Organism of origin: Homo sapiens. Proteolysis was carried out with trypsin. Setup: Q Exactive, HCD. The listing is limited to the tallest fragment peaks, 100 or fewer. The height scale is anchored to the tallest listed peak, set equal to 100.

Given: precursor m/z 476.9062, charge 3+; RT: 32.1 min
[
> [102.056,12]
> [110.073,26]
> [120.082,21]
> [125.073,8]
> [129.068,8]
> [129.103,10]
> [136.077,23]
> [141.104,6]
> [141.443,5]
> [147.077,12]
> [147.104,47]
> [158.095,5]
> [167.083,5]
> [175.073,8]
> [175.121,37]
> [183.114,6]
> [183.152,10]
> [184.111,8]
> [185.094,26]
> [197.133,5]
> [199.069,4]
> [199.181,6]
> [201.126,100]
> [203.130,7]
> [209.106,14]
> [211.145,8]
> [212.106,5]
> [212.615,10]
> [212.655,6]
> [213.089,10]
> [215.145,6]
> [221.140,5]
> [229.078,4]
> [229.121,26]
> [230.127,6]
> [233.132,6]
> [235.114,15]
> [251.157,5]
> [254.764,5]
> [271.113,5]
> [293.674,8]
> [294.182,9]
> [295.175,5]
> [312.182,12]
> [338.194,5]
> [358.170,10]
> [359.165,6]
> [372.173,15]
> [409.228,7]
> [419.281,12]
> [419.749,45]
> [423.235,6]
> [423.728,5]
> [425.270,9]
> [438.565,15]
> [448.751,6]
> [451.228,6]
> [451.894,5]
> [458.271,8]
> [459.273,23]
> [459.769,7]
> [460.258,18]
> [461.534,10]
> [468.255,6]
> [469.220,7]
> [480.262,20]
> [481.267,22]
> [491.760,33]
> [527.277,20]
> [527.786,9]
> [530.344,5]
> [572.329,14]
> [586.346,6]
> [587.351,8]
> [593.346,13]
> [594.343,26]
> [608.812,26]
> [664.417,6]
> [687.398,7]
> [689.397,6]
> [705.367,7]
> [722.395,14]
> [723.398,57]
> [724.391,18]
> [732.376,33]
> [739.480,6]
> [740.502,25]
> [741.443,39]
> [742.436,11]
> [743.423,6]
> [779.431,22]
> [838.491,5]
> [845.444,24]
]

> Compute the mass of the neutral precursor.
1427.697 Da, found by subtracting 1.00728 from the m/z and multiplying the difference by 3.

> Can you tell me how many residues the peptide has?
Number of residues: 11.

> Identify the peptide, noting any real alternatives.
DPYAHIC(+57.02)FLHR - confident, 99%

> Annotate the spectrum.
175.121 y1, 312.182 y2, 425.270 y3, 572.329 y4, 732.376 y5, 845.444 y6, 423.235 y6^2+, 491.760 y7^2+, 527.277 y8^2+, 608.812 y9^2+, 438.565 y10^3+, 213.089 b2, 158.095 y1-17, 358.170 y5-17^2+, 185.094 a2, 372.173 int(YAH), 469.220 int(PYAH), 110.073 H immonium, 120.082 F immonium, 136.077 Y immonium